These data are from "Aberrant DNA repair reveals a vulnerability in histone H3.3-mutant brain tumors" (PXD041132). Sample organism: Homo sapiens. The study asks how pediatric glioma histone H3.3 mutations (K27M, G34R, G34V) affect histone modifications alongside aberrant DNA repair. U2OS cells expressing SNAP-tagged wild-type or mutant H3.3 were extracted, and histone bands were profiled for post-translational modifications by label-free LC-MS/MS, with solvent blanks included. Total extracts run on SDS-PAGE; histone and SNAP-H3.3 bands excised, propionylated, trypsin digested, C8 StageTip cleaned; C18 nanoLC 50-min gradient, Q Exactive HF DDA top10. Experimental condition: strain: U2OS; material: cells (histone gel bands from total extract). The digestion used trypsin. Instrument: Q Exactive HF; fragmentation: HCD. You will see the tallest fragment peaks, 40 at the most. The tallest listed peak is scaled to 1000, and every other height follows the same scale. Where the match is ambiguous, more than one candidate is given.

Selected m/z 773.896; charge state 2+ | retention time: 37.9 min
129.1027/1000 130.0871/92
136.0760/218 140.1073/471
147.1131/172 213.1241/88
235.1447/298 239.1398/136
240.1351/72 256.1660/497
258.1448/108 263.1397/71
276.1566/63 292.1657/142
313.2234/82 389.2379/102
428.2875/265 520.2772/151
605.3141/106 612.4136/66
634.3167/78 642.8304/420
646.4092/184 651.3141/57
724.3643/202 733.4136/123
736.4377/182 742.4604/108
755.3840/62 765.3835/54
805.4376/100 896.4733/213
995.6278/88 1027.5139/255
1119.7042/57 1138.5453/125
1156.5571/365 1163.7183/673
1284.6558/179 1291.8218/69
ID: VYKEMYKTDLEK [0.99]
Monoisotopic mass: 1545.7749 Da
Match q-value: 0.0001
Ions assigned: y1 (147.11); y2 (276.16); y3 (389.24); y5 (605.31); y6 (733.41); y7 (896.47); y8 (1027.51); y9 (1156.56); y10 (1284.66); y10++ (642.83); y11++ (724.36); b2 (263.14); b4 (520.28); b5 (651.31); y1-H2O (129.10); y1-NH3 (130.09); y2-H2O (258.14); y9-H2O (1138.55); y10-NH3++ (634.32); a2 (235.14); parent-NH3++ (765.38); internal YK (292.17); immonium Y (136.08)